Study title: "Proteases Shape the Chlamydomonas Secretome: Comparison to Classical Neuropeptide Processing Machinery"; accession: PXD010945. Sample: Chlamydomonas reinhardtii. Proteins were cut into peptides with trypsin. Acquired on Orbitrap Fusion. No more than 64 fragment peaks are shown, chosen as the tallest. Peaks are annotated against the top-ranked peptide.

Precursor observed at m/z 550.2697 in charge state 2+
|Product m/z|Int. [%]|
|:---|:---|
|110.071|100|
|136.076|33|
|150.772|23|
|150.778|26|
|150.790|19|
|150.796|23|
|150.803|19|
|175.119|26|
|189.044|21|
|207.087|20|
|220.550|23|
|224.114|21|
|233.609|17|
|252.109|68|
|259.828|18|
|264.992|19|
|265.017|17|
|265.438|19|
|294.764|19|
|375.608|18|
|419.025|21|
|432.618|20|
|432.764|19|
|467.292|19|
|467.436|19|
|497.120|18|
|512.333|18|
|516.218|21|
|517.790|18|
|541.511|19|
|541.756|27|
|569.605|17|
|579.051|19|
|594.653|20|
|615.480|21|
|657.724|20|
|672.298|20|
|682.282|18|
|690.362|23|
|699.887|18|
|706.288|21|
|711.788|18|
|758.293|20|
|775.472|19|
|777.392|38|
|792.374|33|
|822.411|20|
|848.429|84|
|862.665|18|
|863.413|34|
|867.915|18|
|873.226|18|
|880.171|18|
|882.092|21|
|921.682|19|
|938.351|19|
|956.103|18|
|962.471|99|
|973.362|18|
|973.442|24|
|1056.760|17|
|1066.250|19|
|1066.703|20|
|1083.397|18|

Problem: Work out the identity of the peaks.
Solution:
| m/z | ion |
|---|---|
| 175.119 | y1 +R |
| 690.362 | y6 |
| 777.392 | y7 +S |
| 848.429 | y8 +A |
| 962.471 | y9 +N |
| 252.109 | b2 +HN |
| 224.114 | a2 |
| 541.756 | parent-NH3^2+ |
| 110.071 | imm H |

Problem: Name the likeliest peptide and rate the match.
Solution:
#1 HNASAMEIAR (very high)

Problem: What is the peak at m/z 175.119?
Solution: That peak, m/z 175.119, is y1: the last residue (R), charge 1+.

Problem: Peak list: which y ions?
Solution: y1, y6, y7, y8 and y9.